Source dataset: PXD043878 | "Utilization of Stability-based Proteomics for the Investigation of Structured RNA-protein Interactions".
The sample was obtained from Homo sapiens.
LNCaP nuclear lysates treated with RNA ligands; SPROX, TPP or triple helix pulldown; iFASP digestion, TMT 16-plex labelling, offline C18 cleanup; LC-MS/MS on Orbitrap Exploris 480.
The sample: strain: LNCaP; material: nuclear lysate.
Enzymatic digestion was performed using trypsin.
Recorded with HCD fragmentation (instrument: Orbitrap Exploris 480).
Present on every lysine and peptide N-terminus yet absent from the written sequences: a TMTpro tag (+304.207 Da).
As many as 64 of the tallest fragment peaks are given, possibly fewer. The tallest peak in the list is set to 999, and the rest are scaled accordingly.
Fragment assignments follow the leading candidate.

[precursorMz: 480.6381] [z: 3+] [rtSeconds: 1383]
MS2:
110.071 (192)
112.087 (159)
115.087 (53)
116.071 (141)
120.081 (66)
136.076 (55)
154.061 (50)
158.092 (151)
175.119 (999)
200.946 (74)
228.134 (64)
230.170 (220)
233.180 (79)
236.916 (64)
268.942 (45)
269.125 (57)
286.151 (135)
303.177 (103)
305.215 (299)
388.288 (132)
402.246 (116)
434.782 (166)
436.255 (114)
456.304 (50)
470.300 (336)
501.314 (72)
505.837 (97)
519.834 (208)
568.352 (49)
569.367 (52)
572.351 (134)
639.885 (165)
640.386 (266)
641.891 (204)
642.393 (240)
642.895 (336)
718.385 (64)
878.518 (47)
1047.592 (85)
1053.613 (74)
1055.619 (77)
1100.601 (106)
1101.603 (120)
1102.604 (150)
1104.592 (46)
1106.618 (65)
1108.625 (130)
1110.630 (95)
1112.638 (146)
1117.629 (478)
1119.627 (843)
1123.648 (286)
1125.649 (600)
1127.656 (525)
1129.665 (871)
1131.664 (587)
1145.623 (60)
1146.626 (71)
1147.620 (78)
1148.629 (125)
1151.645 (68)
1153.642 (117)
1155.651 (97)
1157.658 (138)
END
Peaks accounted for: y1 175.119 | y2 303.177 | y3 402.246 | y4 501.314 | y5 572.351 | b1 436.255 | b2²⁺ 434.782 | b3²⁺ 470.300 | b4²⁺ 519.834 | b5²⁺ 569.367 | y1-NH3 158.092 | y2-NH3 286.151 | R-NH3 immonium 112.087 | intact tag 305.215
Candidate: MKAVVQR
Estimated probability: 99%
Mods: only the fixed ones
Explained intensity: 26%
Bond coverage: 6 of 6
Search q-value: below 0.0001
Source protein: D-aminoacyl-tRNA deacylase 1 (DTD1, Q8TEA8)
Location: 1-7
Measured neutral mass: 1438.892 Da